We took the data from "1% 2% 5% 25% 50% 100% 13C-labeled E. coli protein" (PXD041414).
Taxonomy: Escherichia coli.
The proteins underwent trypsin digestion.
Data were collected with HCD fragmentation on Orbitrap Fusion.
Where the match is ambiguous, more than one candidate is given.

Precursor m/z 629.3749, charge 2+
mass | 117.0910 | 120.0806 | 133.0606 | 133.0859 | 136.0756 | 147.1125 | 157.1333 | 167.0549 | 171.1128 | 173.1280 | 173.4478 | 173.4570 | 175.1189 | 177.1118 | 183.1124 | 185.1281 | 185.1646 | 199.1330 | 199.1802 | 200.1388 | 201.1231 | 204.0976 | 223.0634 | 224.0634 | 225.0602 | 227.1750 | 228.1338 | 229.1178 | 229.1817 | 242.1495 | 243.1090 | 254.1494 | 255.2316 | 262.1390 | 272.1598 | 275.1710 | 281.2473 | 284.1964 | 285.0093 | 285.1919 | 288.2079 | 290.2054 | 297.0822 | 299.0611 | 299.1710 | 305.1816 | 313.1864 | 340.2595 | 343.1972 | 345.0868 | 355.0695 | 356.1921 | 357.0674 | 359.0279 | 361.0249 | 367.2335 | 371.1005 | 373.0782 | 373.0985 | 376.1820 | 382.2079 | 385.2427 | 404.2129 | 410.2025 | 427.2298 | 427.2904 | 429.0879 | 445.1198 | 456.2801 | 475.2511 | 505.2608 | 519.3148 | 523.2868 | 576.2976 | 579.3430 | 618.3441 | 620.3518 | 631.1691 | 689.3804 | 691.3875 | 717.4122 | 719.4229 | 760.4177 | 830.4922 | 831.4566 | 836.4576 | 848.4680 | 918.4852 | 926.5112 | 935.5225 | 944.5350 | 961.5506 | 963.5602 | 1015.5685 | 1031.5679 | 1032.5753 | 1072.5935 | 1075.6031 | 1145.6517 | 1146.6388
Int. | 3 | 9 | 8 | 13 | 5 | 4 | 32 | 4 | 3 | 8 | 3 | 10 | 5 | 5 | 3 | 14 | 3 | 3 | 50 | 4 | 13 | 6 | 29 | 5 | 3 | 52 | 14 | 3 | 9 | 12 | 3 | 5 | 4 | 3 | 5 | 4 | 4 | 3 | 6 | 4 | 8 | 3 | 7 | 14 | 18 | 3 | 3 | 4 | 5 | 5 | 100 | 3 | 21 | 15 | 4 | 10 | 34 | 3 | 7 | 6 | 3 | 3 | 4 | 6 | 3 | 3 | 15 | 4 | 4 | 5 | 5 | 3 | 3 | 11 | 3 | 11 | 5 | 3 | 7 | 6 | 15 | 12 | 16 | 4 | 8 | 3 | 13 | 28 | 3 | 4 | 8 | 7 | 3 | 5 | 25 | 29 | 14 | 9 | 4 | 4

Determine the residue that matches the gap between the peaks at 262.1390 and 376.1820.
Difference 114.0430, in line with asparagine (N) (residue mass 114.0429).

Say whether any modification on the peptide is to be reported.
Modifications to report: none.

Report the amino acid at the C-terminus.
That is lysine (K).

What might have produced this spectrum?
ILLSAAITVNDK (confidence 99%)

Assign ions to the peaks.
227.1750,b2
199.1802,a2
1032.5753,y10 13C
918.4852,y9
1031.5679,y10
760.4177,y7
576.2976,y5
831.4566,y8
689.3804,y6
376.1820,y3
343.1972,internal LSAA
254.1494,internal LSA-H2O
475.2511,y4
272.1598,internal LSA
340.2595,b3
147.1125,y1
385.2427,internal LLSA
262.1390,y2
427.2904,b4

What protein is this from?
Uncharacterized lipoprotein YbaY (ybaY, P77717), residues 116 to 127.

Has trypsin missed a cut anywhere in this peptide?
No missed sites.

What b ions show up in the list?
b2, b3 and b4.

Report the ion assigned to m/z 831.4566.
The m/z 831.4566 peak is y8, meaning the last 8 residues (AAITVNDK), charge 1+.